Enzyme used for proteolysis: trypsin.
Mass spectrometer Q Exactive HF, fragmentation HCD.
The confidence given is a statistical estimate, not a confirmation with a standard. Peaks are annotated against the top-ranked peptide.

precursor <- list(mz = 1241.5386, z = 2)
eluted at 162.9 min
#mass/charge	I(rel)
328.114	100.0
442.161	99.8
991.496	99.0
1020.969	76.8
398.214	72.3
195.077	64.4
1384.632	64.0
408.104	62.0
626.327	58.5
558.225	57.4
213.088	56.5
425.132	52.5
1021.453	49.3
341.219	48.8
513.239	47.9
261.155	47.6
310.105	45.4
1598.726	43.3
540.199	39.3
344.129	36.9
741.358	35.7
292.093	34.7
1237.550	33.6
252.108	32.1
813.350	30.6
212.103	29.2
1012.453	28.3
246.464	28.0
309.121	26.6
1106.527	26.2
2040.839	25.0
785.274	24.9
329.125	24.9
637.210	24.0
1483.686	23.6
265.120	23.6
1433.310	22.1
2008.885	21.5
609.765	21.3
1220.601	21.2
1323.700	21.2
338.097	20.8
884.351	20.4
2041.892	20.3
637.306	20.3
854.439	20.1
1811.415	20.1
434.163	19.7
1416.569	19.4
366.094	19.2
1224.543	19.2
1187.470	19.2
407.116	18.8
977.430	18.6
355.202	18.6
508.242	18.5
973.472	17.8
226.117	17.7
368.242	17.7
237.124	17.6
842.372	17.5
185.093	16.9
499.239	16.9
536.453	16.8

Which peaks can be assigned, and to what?
PD-CO internal (185.093); b2-NH3 (195.077); b2 (212.103); PD internal (213.088); HN internal (252.108); y2 (261.155); b3-H2O (309.121); b3-NH3 (310.105); PDD internal (328.114); PDM internal (344.129); y3 (398.214); b4-NH3 (425.132); b4 (442.161); y4 (513.239); PDMVD internal (558.225); y5 (626.327); b6-NH3 (637.210); y6 (741.358); b7 (785.274); y7 (854.439); b8 (884.351); y8-H2O (973.472); y8 (991.496); y17-NH3^2 (1012.453); y17^2 (1020.969); y9 (1106.527); y10 (1237.550); y11 (1384.632); y12 (1483.686); y13 (1598.726)

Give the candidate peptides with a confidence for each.
NPDDPDMVDVFMDHLDIDHNK (very strong)

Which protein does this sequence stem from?
Filaggrin (FLG, P20930), residues 47 to 67.